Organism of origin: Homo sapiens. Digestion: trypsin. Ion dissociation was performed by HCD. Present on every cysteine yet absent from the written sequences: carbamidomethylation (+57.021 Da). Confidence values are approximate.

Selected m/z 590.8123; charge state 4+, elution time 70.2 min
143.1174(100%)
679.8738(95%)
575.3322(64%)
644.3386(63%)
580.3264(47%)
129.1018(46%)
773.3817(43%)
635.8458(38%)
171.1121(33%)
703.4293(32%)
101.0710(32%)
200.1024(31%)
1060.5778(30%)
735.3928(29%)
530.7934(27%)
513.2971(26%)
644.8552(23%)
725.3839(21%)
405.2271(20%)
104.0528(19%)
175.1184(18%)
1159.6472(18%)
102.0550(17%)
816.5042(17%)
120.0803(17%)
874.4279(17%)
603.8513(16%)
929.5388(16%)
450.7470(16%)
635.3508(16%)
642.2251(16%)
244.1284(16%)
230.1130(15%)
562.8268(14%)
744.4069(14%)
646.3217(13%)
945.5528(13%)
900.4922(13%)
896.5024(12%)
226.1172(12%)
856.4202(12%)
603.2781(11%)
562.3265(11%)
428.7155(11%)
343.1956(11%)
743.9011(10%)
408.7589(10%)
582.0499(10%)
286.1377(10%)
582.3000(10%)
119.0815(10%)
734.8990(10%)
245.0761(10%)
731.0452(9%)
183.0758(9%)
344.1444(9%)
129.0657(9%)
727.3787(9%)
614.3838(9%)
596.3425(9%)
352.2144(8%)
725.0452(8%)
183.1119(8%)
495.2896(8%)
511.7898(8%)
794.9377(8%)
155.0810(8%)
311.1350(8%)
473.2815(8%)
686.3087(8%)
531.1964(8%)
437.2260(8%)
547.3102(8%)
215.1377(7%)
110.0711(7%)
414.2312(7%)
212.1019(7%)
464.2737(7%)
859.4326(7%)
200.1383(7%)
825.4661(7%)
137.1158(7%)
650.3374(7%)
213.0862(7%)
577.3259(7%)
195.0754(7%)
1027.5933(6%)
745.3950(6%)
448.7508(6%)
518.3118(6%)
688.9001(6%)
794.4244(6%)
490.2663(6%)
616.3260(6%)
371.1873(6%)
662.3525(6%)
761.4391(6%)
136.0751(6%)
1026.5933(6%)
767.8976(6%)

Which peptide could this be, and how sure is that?
GLDKVMETQAQVDELKGIMVR, very strong

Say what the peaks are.
y1 = 175.1184; y3 = 405.2271; y4 = 518.3118; y5 = 575.3322; y6 = 703.4293; y6++ = 352.2144; y7 = 816.5042; y7++ = 408.7589; y8 = 945.5528; y8++ = 473.2815; y9 = 1060.5778; y9++ = 530.7934; y10 = 1159.6472; y10++ = 580.3264; y12++ = 679.8738; y13++ = 743.9011; y14++ = 794.4244; b2 = 171.1121; b3 = 286.1377; b4 = 414.2312; b5 = 513.2971; b6 = 644.3386; b7 = 773.3817; b8 = 874.4279; y8-H2O++ = 464.2737; y11-H2O++ = 635.3508; y11-NH3++ = 635.8458; y13-H2O++ = 734.8990; y13-NH3++ = 735.3928; b5-H2O = 495.2896; b8-H2O = 856.4202; b8-H2O++ = 428.7155; a2 = 143.1174; QA internal = 200.1024; TQ-H2O internal = 212.1019; TQ internal = 230.1130; DK internal = 244.1284; DE internal = 245.0761; DKV internal = 343.1956; VDE internal = 344.1444; immonium Q = 101.0710; immonium E = 102.0550; immonium M = 104.0528; y13++ M+1 = 744.4069

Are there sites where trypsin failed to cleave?
Yes, 2: after K4 and K16.

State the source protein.
Vesicle-associated membrane protein 7 (VAMP7, P51809), residues 122 to 142.